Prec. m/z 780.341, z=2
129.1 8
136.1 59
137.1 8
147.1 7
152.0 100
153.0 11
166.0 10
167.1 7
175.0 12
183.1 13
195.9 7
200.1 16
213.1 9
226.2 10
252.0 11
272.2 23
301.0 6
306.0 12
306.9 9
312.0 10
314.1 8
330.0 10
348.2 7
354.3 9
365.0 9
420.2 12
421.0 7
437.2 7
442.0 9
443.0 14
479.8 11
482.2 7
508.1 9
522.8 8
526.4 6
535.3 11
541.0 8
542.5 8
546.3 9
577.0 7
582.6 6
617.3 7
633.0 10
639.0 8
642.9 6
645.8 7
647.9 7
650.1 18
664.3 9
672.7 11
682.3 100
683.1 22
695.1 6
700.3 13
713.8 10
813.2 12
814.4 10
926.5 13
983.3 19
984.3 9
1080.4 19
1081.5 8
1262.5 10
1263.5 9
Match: AQLS(ph)PGLYDDSSAR [confident]
Calculated mass: 1558.6665 Da; Intensity explained: 30%; Protein: Nuclear receptor corepressor 1 (Ncor1, Q60974); Location: 1478-1491; Protein's organism: Mus musculus; Measured neutral mass: 1558.667 Da; Order taken from the database: A1-Q2, L3-S4, S11-A13
Labelled peaks: immonium Y = 136.1 | y1 = 175.0 | b2-NH3 = 183.1 | b2 = 200.1 | y4 = 420.2 | y5 = 535.3 | y10 2+ = 541.0 | b5 = 577.0 | b6-NH3 = 617.3 | y6 = 650.1 | y7 = 813.2 | y8 = 926.5 | y9 = 983.3 | y9 isotope = 984.3 | y10 = 1080.4 | y10 isotope = 1081.5 | y12-H3PO4 = 1262.5 | y12-H3PO4 isotope = 1263.5

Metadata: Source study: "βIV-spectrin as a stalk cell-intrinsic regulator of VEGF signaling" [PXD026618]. Material from Mus musculus was analysed. The measurements were made on Orbitrap Fusion Lumos. Fragment tolerance: 0.5 m/z.